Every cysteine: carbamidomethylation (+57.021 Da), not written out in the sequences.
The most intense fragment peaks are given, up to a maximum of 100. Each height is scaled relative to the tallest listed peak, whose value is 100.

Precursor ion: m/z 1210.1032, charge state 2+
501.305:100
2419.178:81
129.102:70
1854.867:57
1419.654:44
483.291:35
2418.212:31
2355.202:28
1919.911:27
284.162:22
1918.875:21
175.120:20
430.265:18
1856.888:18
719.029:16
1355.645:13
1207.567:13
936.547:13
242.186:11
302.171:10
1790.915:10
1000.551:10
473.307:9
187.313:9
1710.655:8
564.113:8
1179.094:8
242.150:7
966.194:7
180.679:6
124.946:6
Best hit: STIKAPLM(+15.99)AAPDWEEKEM(+15.99)ALR - 90%
PTMs: oxidation on M8 and oxidation on M18 | Theoretical neutral mass: 2418.1923 Da | Error: -0.2 ppm | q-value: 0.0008 | Protein match: Uncharacterized protein (LOC100827723, I1IQE0) | Precursor neutral mass: 2418.192 Da
Labelled peaks: 175.120 y1, 284.162 b3-H2O, 302.171 b3, 430.265 b4, 473.307 a5, 483.291 b5-H2O, 501.305 b5, 936.547 b10-CH4SO, 1000.551 b10, 1207.567 y9, 1419.654 y11, 1918.875 y16

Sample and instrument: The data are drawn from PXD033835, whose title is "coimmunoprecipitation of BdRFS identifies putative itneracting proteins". The sample was obtained from Brachypodium distachyon. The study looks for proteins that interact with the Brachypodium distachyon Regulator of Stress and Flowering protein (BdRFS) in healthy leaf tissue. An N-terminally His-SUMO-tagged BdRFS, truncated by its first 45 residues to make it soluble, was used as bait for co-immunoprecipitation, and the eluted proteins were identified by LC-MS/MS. Sample conditions: material: leaf; health: healthy; extract: co-immunoprecipitation eluate, in-gel trypsin digest. Proteins were cut into peptides with trypsin. Instrument = Q Exactive HF. Processing: isotope clusters collapsed and converted to charge 1; other peaks left as measured.